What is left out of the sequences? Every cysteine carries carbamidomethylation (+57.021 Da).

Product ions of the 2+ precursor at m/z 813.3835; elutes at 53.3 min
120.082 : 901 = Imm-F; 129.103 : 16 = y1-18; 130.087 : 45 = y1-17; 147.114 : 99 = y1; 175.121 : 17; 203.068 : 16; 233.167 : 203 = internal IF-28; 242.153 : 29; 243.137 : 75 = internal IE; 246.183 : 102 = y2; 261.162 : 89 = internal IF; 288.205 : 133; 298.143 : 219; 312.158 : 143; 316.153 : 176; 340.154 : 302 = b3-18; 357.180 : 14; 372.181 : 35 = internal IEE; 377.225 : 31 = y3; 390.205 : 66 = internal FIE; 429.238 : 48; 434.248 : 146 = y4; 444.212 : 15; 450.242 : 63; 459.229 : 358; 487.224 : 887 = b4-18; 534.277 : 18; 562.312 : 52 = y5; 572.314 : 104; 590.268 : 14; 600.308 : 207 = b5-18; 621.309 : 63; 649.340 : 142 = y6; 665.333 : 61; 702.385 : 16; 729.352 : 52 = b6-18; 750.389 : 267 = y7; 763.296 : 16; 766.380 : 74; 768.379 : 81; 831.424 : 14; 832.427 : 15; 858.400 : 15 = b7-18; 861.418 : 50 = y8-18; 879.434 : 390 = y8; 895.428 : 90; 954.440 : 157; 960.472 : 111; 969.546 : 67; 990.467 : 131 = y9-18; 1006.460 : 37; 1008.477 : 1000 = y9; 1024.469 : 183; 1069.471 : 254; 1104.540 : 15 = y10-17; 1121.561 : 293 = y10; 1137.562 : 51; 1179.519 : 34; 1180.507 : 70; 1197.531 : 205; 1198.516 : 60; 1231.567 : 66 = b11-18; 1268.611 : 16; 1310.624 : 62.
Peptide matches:
- Q[Deamidated]DIFIEETSQGMVK 70%
- QDIFIEETSQGMVK at M+1 15%

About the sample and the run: The specimen is from Homo sapiens. enzyme=trypsin. The data were collected using HCD fragmentation.